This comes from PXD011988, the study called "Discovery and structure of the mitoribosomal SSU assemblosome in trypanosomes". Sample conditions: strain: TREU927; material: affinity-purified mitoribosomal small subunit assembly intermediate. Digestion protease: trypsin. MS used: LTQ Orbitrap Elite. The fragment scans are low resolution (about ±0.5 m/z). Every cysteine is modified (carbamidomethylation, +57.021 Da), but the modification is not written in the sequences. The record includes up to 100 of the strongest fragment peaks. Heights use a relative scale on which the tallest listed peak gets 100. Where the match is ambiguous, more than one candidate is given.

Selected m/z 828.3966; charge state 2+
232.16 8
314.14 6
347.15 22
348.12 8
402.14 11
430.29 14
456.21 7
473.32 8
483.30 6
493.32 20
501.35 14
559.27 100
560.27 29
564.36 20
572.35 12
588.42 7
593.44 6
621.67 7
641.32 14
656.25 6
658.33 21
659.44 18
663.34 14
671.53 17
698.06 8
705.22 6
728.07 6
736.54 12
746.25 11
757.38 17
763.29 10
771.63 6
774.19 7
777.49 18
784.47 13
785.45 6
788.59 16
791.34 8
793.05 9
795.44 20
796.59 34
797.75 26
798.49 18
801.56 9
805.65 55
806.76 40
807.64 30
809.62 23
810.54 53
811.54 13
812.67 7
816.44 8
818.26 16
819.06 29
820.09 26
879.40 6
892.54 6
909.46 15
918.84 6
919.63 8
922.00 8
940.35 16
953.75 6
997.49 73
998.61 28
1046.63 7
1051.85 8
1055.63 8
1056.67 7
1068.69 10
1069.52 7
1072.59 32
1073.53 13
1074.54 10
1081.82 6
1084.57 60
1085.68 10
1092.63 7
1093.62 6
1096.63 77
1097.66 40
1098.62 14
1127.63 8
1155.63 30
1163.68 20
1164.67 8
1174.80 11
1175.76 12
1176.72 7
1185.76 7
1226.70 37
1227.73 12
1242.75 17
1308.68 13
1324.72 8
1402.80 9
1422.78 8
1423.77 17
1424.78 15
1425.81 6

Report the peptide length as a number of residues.
17 amino acid residues.

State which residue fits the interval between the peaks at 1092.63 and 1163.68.
For a gap of 71.05, the match is alanine (A), with residue mass 71.04.

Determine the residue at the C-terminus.
Lysine, i.e. K.

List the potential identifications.
- AAMGVAASGYNVACVSK (confidence 99%)

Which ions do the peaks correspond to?
b4-NH3+ at 314.14; b5+ at 430.29; a6+ at 473.32; b6-H2O+ at 483.30; y4+ at 493.32; b6+ at 501.35; y5+ at 564.36; b7+ at 572.35; b8-H2O+ at 641.32; y6+ at 663.34; y15++ at 757.38; y7+ at 777.49; y16++ at 793.05; b10+ at 879.40; y9+ at 997.49; y9+ iso1 at 998.61; y10+ at 1084.57; y10+ iso1 at 1085.68; b12+ at 1092.63; y11+ at 1155.63; b13+ at 1163.68; b13+ iso1 at 1164.67; y12+ at 1226.70; y12+ iso1 at 1227.73; y13-NH3+ at 1308.68; b15+ at 1422.78

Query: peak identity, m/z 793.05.
m/z 793.05 is labelled y16++, which refers to the last 16 residues (AMGVAASGYNVACVSK), charge 2+.